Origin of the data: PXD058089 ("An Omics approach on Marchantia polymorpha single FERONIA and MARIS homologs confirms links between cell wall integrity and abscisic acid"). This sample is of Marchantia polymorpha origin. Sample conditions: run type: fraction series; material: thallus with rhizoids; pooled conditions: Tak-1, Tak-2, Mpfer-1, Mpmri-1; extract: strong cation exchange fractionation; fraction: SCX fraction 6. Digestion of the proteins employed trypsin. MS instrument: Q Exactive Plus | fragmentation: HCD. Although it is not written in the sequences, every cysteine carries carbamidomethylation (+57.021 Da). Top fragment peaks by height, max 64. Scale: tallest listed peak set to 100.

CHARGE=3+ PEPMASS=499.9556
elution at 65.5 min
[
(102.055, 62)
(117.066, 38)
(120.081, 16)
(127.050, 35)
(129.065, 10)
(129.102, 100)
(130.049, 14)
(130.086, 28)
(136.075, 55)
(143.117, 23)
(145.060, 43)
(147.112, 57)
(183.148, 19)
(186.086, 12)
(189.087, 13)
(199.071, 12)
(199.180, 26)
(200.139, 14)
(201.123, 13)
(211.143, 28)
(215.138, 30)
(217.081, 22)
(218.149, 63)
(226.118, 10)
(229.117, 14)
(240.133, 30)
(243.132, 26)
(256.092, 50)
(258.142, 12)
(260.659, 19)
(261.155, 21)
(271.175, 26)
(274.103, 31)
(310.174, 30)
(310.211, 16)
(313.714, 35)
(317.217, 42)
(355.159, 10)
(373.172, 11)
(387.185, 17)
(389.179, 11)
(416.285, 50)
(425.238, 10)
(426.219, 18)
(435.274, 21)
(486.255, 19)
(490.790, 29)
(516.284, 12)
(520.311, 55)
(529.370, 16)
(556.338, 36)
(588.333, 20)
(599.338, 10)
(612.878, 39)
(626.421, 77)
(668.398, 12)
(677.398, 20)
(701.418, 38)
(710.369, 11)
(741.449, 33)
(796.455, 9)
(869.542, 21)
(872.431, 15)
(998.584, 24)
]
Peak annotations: 147.112 = y1+ +K, 218.149 = y2+ +A, 317.217 = y3+ +V, 416.285 = y4+ +V, 529.370 = y5+ +L, 626.421 = y6+ +P, 313.714 = y6++, 741.449 = y7+ +D, 869.542 = y8+ +K, 435.274 = y8++, 998.584 = y9+ +E, 556.338 = y10++ +I, 612.878 = y11++ +L, 677.398 = y12++ +E, 145.060 = b2+ +GS, 274.103 = b3+ +E, 387.185 = b4+ +L, 872.431 = b8+, 129.102 = y1-H2O+, 130.086 = y1-NH3+, 200.139 = y2-H2O+, 201.123 = y2-NH3+, 490.790 = y9-H2O++, 668.398 = y12-H2O++, 127.050 = b2-H2O+, 256.092 = b3-H2O+, 117.066 = a2+, 183.148 = internal PL-CO, 189.087 = internal SE-CO, 199.071 = internal SE-H2O, 211.143 = internal PL, 215.138 = internal EL-CO, 217.081 = internal SE, 240.133 = internal EK-H2O, 243.132 = internal EL, 258.142 = internal EK, 310.211 = internal PLV, 355.159 = internal EKD-H2O, 373.172 = internal EKD, 425.238 = internal DPLV, 486.255 = internal IEKD, 102.055 = imm. E
Possible sequences:
#1 GSELIEKDPLVVAK (confidence 99%)
PTMs: none
Chemical formula: C67H116N16O22
Explained intensity: 74%
Neutral mass: 1496.845 Da